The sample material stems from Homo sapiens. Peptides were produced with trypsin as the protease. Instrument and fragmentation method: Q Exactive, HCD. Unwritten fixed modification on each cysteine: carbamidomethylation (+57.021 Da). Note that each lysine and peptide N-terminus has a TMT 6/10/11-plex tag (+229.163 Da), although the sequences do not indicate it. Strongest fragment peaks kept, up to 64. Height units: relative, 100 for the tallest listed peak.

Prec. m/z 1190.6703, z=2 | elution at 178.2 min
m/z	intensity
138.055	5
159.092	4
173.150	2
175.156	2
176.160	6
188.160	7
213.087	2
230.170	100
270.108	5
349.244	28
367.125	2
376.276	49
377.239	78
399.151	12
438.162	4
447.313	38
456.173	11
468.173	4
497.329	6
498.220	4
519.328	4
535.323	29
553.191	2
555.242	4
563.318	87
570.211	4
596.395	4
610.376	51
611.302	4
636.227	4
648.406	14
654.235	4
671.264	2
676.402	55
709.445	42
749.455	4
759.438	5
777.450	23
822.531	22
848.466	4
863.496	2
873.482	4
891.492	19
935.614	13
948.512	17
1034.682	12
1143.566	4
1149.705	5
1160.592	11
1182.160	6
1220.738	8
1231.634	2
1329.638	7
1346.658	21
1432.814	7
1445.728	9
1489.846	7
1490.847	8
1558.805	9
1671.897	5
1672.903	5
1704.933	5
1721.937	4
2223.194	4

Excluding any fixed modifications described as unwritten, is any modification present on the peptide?
Negative.

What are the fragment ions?
159.092: imm. W
213.087: int(PD)
230.170: cleaved tag
270.108: int(GPD)
349.244: a1
376.276: y1
377.239: b1
399.151: int(PDAD)
447.313: y2
498.220: int(PDADV)
535.323: a2
563.318: b2
610.376: y3
611.302: int(PDADVL)
648.406: a3
676.402: b3
709.445: y4
749.455: a4
759.438: b4-H2O
777.450: b4
822.531: y5
863.496: a5
873.482: b5-H2O
891.492: b5
935.614: y6
948.512: b6
1034.682: y7
1143.566: b8-NH3
1149.705: y8
1160.592: b8
1182.160: p-NH3^2
1220.738: y9
1231.634: b9
1329.638: b10-NH3
1346.658: b10
1432.814: y11
1445.728: b11
1489.846: y12
1490.847: y12 isotope
1558.805: b12
1671.897: b13
1672.903: b13 isotope
1704.933: y14

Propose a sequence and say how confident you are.
FWITNGPDADVLIVYAK
Estimated probability: 99%

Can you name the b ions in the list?
b1, b2, b3, b4, b5, b6, b8, b9, b10, b11, b12 and b13.

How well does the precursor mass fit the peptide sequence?
Expected m/z 1190.6695; deviation +0.7 ppm.